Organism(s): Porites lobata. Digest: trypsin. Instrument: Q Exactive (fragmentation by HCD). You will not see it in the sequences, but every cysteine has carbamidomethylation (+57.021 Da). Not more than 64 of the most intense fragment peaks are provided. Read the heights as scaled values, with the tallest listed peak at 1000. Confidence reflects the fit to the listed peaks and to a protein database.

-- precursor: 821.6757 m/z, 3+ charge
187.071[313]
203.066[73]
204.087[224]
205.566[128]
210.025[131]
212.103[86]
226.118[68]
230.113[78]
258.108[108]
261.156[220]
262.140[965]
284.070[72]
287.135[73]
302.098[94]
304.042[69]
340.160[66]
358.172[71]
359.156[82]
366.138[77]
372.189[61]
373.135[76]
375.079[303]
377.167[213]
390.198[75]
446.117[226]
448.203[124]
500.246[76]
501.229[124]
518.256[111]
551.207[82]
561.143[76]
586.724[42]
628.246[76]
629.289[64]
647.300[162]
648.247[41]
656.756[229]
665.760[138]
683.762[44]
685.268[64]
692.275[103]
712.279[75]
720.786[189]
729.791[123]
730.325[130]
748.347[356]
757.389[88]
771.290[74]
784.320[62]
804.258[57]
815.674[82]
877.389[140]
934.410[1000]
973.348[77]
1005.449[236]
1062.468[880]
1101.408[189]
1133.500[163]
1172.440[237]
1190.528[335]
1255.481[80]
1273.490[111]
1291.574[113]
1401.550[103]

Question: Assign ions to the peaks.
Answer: y2 = 261.156, y3 = 390.198, y4 = 518.256, y5 = 647.300, y6 = 748.347, y7 = 877.389, y8 = 934.410, y9 = 1005.449, y10 = 1062.468, y11 = 1133.500, y12 = 1190.528, y13 = 1291.574, b2 = 187.071, b3 = 302.098, b8 = 771.290, b10 = 973.348, b11 = 1101.408, b11 2+ = 551.207, b12 = 1172.440, b12 2+ = 586.724, b13 = 1273.490, b14 2+ = 665.760, b15 = 1401.550, b16 2+ = 729.791, y3-H2O = 372.189, y4-H2O = 500.246, y4-NH3 = 501.229, y5-H2O = 629.289, b13-H2O = 1255.481, b13-H2O 2+ = 628.246, b14-H2O 2+ = 656.756, b15-H2O 2+ = 692.275, b16-H2O 2+ = 720.786, p-H2O 3+ = 815.674, DS internal = 203.066, ATG-H2O internal = 212.103, ATG internal = 230.113, EQ internal = 258.108, TGAG internal = 287.135, QATG internal = 358.172, TEQ internal = 359.156

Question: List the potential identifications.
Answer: GEDSSASHSDQATGAGAGETEQENK, 99%

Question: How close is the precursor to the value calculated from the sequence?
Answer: Calculated m/z: 821.6761; error: -0.5 ppm.

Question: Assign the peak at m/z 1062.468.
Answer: Peak at m/z 1062.468, assigned y10: the last 10 residues (GAGETEQENK), charge 1+.

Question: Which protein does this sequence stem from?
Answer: Uncharacterized protein (PLOB_00011166, A0ABN8NEK7), residues 91 to 115.